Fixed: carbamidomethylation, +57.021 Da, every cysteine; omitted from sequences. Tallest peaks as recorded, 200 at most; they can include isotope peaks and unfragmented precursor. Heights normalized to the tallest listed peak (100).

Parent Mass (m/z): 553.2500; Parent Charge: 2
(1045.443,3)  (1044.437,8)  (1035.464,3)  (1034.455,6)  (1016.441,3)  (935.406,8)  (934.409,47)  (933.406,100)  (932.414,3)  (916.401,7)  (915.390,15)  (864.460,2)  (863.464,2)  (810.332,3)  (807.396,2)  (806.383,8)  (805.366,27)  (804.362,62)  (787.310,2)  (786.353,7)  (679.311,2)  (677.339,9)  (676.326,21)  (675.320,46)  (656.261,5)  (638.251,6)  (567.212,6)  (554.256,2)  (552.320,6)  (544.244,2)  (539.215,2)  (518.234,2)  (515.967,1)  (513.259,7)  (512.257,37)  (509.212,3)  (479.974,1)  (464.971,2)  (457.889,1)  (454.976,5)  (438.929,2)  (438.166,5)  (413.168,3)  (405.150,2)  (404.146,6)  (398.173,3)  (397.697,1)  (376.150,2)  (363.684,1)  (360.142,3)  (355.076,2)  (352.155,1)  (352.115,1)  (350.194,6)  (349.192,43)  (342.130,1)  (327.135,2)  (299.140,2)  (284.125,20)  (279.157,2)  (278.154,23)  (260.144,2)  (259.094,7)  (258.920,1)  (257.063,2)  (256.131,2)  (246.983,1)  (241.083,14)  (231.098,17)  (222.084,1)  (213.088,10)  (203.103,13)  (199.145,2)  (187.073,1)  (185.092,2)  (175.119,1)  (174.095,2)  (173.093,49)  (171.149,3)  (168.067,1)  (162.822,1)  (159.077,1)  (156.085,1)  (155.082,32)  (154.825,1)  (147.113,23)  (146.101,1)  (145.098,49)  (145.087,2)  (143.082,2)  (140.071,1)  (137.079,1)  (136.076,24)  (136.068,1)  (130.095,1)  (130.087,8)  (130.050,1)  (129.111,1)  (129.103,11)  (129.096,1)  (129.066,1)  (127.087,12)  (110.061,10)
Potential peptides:
  ATEQ(deam)YYAMK	0.99
Mods: deamidation on Q4
Matched intensity: 82%
Protein match: cAMP-dependent protein kinase catalytic subunit beta (PRKACB, P22694)
Species: Homo sapiens
Neutral mass: 1104.485 Da
Stretches of unproven order: none
Peak labels:
mz,ion
129.103,y1-H2O
130.087,y1-NH3
136.076,immonium Y
137.079,immonium Y M+1
145.098,a2
146.101,a2 M+1
147.113,y1
155.082,b2-H2O
156.085,b2-H2O M+1
173.093,b2
174.095,b2 M+1
203.103,int TE-CO
213.088,int TE-H2O
231.098,int TE
241.083,int EQ(deam)-H2O
259.094,int EQ(deam)
260.144,y2-H2O
278.154,y2
279.157,y2 M+1
284.125,b3-H2O
299.140,int YY-CO
327.135,int YY
342.130,int TEQ(deam)-H2O
349.192,y3
350.194,y3 M+1
360.142,int TEQ(deam)
398.173,int YYA
413.168,b4-H2O
512.257,y4
513.259,y4 M+1
544.244,p-H2O++
675.320,y5
676.326,y5 M+1
804.362,y6
805.366,y6 M+1
810.332,b7-H2O
915.390,y7-H2O
916.401,y7-H2O M+1
933.406,y7
934.409,y7 M+1
935.406,y7 M+2
1016.441,y8-H2O
1034.455,y8
1035.464,y8 M+1

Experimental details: The sample is from Homo sapiens. Peptides were generated by digestion with trypsin. Fragment ions were generated by HCD.